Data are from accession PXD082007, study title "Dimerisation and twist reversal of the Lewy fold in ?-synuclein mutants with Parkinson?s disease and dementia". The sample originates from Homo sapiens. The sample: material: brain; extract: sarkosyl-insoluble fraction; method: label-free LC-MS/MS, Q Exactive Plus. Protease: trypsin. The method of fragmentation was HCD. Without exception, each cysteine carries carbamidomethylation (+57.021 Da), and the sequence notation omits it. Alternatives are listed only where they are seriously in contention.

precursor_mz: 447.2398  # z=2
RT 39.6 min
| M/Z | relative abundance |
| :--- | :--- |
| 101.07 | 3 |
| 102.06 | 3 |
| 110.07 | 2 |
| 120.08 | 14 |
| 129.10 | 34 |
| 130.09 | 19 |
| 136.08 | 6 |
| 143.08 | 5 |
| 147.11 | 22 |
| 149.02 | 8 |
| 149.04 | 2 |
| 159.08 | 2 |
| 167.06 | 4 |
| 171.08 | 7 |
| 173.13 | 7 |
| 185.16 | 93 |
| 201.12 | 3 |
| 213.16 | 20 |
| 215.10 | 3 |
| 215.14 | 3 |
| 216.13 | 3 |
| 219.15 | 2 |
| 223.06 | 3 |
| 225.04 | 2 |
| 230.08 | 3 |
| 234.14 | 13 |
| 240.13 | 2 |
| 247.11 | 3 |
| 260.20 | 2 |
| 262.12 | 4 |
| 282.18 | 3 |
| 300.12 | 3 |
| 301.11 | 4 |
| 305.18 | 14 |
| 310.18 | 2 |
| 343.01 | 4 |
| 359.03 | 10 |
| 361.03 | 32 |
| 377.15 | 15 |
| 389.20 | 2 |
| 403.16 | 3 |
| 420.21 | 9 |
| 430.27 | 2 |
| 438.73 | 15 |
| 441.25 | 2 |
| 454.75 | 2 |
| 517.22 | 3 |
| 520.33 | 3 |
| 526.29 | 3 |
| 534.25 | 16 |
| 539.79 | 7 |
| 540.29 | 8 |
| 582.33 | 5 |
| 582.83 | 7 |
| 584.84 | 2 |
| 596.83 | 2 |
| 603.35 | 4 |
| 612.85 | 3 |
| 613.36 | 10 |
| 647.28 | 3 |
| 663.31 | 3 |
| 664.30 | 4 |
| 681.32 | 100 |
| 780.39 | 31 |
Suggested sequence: IVFNDASK
Chance of being right: 99%
Modified residues: none
Elemental formula: C40H64N10O13
Precursor error: -0.4 ppm
Explained intensity: 67%
Bond coverage: 7 of 7
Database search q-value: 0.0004
From protein: Protein bassoon (BSN, Q9UPA5)
Location: 386-393
Organism: Homo sapiens
Order not shown by the fragments: none
Identified fragments: imm. F 120.08, y1-H2O 129.10, y1-NH3 130.09, y1 147.11, AS internal 159.08, a2 185.16, b2 213.16, y2-H2O 216.13, ND internal 230.08, y2 234.14, FN internal 262.12, NDA internal 301.11, y3 305.18, FND internal 377.15, y4 420.21, y5 534.25, y6-H2O 663.31, y6-NH3 664.30, y6 681.32, y7 780.39